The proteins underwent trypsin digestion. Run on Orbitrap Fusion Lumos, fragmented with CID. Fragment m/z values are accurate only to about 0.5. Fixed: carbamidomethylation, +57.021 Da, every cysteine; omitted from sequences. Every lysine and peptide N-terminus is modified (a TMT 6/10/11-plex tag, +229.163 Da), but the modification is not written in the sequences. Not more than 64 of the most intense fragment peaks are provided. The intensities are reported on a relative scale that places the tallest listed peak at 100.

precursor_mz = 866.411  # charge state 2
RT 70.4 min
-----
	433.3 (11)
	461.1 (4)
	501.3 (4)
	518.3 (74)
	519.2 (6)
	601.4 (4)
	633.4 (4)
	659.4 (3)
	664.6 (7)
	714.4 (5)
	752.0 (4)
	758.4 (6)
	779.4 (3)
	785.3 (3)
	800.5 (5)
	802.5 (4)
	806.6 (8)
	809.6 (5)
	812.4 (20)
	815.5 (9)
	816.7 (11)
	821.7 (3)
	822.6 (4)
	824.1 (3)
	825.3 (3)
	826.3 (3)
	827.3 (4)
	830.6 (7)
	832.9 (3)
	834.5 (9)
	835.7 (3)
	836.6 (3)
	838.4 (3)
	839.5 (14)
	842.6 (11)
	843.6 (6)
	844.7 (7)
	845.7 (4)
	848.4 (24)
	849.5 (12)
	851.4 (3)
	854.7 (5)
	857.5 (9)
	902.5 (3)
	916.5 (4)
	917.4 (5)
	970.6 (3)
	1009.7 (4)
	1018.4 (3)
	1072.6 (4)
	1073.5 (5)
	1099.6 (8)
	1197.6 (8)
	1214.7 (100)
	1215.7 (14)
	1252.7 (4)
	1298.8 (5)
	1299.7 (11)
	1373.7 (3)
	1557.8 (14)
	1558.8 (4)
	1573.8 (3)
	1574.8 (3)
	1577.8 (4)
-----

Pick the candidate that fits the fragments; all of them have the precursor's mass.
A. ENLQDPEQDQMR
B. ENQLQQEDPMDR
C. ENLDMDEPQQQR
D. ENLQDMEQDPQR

Answer: B

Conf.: near certain
Peak assignments: y4-NH3 (501.3) | y4 (518.3) | y4 iso1 (519.2) | b3 (601.4) | y5 (633.4) | b4 (714.4) | b5 (842.6) | b5 iso1 (843.6) | precursor-H2O++ (857.5) | b6 (970.6) | b7 (1099.6) | b8-NH3 (1197.6) | b8 (1214.7) | b8 iso1 (1215.7) | y11 (1373.7) | b11 (1557.8) | b11 iso1 (1558.8)